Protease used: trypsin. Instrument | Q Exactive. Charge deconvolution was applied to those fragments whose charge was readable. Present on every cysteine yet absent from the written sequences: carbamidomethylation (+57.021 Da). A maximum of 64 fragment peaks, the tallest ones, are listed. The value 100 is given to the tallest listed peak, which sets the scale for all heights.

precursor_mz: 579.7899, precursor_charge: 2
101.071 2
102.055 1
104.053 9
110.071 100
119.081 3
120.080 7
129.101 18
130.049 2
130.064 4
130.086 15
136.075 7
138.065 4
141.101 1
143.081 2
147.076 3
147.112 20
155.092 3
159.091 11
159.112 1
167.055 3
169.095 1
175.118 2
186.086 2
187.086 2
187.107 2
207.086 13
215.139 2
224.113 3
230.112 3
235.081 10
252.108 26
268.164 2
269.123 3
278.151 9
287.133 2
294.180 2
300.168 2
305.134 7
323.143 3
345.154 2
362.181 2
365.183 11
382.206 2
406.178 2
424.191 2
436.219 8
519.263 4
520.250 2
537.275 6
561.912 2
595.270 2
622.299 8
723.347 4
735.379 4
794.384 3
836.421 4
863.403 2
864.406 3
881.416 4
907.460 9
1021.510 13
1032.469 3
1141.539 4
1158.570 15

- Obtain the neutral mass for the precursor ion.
  1157.565 Da, calculated as (m/z − 1.00728) × 2.

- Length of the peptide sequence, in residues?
  Residue count: 10.

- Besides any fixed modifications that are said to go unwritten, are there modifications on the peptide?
  Negative.

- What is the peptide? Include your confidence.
  HNATLWASMK, probability 99%

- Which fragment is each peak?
  104.053 = imm(M) | 110.071 = imm(H) | 129.101 = y1-18 | 130.086 = y1-17 | 147.112 = y1 | 159.091 = imm(W) | 186.086 = NA internal | 215.139 = TL internal | 224.113 = a2 | 235.081 = b2-17 | 252.108 = b2 | 269.123 = NAT-18 internal | 278.151 = y2 | 287.133 = NAT internal | 300.168 = LW internal | 305.134 = b3-18 | 323.143 = b3 | 345.154 = WAS internal | 362.181 = b6^2+ | 365.183 = y3 | 406.178 = b4-18 | 424.191 = b4 | 436.219 = y4 | 519.263 = b5-18 | 520.250 = b5-17 | 537.275 = b5 | 622.299 = y5 | 723.347 = b6 | 735.379 = y6 | 794.384 = b7 | 836.421 = y7 | 863.403 = b8-18 | 864.406 = b8-17 | 881.416 = b8 | 907.460 = y8 | 1021.510 = y9 | 1158.570 = parent